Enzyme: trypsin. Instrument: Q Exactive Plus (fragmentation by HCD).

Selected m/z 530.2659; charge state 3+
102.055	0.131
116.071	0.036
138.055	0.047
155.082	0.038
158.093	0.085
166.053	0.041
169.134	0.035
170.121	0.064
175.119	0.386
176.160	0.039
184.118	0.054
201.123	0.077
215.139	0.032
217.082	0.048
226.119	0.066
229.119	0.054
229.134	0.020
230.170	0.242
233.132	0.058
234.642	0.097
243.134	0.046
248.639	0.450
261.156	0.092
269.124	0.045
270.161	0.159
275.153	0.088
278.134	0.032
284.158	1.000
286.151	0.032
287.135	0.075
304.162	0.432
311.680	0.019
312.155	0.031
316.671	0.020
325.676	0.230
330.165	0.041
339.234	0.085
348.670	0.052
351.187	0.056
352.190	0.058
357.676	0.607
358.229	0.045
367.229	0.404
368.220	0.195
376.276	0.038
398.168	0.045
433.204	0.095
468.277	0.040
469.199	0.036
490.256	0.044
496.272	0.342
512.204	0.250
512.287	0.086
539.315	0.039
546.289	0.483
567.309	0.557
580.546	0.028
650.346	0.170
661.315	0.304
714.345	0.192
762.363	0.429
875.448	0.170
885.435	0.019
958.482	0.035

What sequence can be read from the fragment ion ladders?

Precursor m/z 530.2659 at 3+ works out to 1587.776 Da neutral mass.

y ions read from the C-terminal end; the starting point is water plus a proton (19.018):
y1 175.119: +156.101 = R
y2 304.162: +129.043 = E
y3 433.204: +129.042 = E
y4 546.289: +113.085 = L/I
y5 661.315: +115.026 = D
y6 762.363: +101.048 = T
y7 875.448: +113.085 = L/I
From: last y ion; to: whole peptide (MH+); difference: 713.34 = a gap, not read here

b ladder, starting at 1.007 for a proton, read from the N-terminus:
b1 367.229: +366.222 = H with the terminal +229.16
b2 496.272: +129.043 = E
b3 567.309: +71.037 = A
b4 714.345: +147.036 = M(+15.99)

Peptide: (tmt)-HEAM(ox)ITDLEER | calculated mass: 1587.777 Da. The masses do not tell L from I, so that choice is not read from the ladders.

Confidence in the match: almost certain, 99%
Fragment matches: 284.16 b3++, 357.68 b4++, 567.31 b3+, 546.29 y4+, 248.64 b2++, 304.16 y2+, 762.36 y6+, 367.23 b1+, 175.12 y1+, 496.27 b2+, 661.32 y5+, 230.17 intact tag, 714.35 b4+, 650.35 b4-CH4SO+, 875.45 y7+, 102.06 imm(E), 433.20 y3+, 275.15 b3-H2O++, 158.09 y1-NH3+, 339.23 a1+, 201.12 DL-CO internal, 287.14 y2-NH3+, 229.12 DL internal, 184.12 b1++, 348.67 b4-H2O++, 217.08 TD internal, 243.13 LE internal, 330.17 ITD internal, 468.28 a2+, 539.32 a3+, 958.48 y8-CH4SO+, 286.15 y2-H2O+, 215.14 IT internal, 312.16 ITD-H2O internal